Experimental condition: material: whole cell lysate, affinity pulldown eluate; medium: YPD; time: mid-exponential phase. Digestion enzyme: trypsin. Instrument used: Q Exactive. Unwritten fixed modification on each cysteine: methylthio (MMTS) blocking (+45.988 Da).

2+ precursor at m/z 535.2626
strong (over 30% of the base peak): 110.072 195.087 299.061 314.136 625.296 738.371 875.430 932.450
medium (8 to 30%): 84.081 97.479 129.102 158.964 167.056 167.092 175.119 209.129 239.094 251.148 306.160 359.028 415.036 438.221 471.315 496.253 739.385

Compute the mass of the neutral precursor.
The neutral mass is 1068.511 Da, from (m/z − 1.00728) × 2.

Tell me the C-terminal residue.
Arginine, i.e. R.

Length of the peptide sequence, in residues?
Number of residues: 9.

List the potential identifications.
HGHIESAYR [confident]

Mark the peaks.
y1 (175.119); y4 (496.253); y5 (625.296); y6 (738.371); y7 (875.430); y7^2+ (438.221); y8 (932.450); b2 (195.087); b3-H2O (314.136); a2 (167.092); int HI (251.148); imm H (110.072)